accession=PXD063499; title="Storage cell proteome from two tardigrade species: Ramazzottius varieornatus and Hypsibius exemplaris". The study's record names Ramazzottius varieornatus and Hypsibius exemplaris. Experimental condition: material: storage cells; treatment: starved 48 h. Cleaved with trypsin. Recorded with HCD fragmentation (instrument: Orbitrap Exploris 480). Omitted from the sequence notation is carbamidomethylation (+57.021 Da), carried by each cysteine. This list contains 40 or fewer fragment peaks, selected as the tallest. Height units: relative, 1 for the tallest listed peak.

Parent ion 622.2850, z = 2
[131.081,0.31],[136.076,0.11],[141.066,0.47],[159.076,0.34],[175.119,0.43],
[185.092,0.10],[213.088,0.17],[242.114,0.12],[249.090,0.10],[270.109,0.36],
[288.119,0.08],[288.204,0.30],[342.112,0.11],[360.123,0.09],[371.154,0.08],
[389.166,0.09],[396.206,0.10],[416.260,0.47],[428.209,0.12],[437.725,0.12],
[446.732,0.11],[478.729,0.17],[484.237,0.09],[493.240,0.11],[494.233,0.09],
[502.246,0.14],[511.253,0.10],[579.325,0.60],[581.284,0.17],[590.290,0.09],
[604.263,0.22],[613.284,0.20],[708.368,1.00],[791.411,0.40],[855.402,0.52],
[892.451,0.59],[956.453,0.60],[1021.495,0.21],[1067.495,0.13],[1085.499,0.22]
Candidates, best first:
* GTETM(ox)EYQLR (0.99)
Modifications: oxidation on M5 | Elemental formula: C51H82N14O20S | Theoretical neutral mass: 1242.5551 Da | Bond coverage: 8 of 9 | From protein: Proteasome subunit beta (RvY_13501-1, A0A1D1VN31) | Order not shown by the fragments: G1-T2
Annotated peaks: y(5) (708.368), y(7) (956.453), y(4) (579.325), y(7)-64 (892.451), y(6) (855.402), y(3) (416.260), b(2)-18 (141.066), y(1) (175.119), b(3)-18 (270.109), b(2) (159.076), a(2) (131.081), y(2) (288.204), y(8) (1085.499), y(8)-64 (1021.495), p-18^2 (613.284), y(7)^2 (478.729), y(8)-18 (1067.495), y(6)^2 (428.209), Imm-Y (136.076), y(7)-64^2 (446.732), int(TM(ox)) (249.090), y(6)-64^2 (396.206), b(4) (389.166), p-64^2 (590.290), b(4)-18 (371.154), b(3) (288.119)